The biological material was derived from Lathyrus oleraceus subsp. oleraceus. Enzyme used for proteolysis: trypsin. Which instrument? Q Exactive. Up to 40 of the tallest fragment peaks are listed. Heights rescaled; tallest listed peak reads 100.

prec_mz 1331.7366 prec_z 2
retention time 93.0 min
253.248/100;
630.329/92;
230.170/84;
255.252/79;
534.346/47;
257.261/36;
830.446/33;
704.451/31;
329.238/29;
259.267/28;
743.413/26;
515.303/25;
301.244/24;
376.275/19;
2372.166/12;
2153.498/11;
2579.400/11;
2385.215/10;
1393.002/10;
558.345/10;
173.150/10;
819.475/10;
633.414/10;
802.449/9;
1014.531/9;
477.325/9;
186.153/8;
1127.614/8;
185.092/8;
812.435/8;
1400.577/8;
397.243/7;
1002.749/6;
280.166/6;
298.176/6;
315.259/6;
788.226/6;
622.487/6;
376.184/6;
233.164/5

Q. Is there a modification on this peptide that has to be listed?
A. Affirmative: a TMT 6/10/11-plex tag on the N-terminus and a TMT 6/10/11-plex tag on K21.

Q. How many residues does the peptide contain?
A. Residue count: 21.

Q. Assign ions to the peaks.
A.
mz,ion
185.092,SP internal
230.170,whole tag
280.166,LSP-H2O internal
298.176,LSP internal
301.244,a1
329.238,b1
376.184,FID internal
376.275,y1
397.243,PSIV internal
477.325,y2
515.303,b3
534.346,y3
630.329,b4
633.414,y4
704.451,y5
743.413,b5
802.449,y6-NH3
812.435,b6-H2O
819.475,y6
830.446,b6
1014.531,b8
1127.614,b9

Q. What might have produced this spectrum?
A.
  (tmt)-VADDLSPSIVFIDEIDAVGTK(tmt)	0.99